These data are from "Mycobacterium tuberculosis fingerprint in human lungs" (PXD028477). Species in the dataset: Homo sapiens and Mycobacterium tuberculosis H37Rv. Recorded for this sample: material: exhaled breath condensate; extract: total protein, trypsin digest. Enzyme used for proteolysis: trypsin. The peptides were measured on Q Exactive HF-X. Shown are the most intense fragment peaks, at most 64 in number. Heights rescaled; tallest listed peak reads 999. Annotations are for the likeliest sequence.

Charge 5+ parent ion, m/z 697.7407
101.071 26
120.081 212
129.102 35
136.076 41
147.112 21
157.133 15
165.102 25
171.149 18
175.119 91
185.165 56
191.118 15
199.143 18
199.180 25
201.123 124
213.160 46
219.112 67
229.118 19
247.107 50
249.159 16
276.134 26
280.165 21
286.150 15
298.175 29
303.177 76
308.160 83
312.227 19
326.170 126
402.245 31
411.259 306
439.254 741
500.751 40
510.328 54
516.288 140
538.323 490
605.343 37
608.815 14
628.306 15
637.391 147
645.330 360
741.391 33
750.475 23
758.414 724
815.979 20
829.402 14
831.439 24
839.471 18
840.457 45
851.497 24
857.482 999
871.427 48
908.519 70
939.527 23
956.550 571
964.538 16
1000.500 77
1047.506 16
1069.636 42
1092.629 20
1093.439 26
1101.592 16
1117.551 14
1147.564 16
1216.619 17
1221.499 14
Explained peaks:
m/z 101.071: imm(Q)
m/z 120.081: imm(F)
m/z 129.102: y1-H2O
m/z 136.076: imm(Y)
m/z 147.112: y1
m/z 201.123: a2
m/z 229.118: b2
m/z 608.815: b11++
m/z 871.427: y7
m/z 1093.439: y8
m/z 1117.551: b10
m/z 1216.619: b11
m/z 1221.499: y9
Peptide matches:
- DLGEENFKALVLIAFAQYLQQC[Cysteinyl]PFEDHVK [40%]
Observed mass: 3483.667 Da